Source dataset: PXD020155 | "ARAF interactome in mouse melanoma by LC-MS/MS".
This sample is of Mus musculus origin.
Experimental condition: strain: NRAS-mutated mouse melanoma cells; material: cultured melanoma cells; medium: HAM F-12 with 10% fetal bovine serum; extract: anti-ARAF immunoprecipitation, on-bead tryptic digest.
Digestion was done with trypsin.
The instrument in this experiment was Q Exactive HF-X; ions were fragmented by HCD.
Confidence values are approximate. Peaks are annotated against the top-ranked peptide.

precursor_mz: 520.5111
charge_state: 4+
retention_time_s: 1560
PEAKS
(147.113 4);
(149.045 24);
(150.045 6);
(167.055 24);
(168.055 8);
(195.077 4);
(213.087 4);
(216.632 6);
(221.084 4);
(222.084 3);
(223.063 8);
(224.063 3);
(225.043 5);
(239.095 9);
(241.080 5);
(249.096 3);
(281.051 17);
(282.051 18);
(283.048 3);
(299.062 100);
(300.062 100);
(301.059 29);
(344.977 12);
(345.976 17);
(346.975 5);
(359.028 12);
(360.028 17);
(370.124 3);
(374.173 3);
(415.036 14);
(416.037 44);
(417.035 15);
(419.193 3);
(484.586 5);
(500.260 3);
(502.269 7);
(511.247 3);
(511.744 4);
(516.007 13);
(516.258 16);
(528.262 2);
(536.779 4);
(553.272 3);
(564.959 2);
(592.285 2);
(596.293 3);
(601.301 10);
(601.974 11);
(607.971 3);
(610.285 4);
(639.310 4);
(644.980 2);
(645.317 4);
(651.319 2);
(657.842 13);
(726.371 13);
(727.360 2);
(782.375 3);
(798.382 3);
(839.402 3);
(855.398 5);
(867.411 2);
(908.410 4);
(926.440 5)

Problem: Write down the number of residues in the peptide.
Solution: Length: 16 residues.

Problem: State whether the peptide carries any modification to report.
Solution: No reportable modification.

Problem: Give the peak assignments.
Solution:
147.113 y1 +K
536.779 y8^2
601.301 y9^2 +E
657.842 y10^2 +L
726.371 y11^2 +H
484.586 y11^3
564.959 y13^3 +LQ
607.971 y14^3 +E
644.980 b15^3
528.262 y8-17^2
241.080 b2-17
370.124 b3-17
610.285 b5-18
374.173 b6-18^2
516.007 precursor-18^4
516.258 precursor-17^4
645.317 b15^3 iso1

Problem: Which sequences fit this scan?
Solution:
  QEELQHLEQQRQQQEK - 99%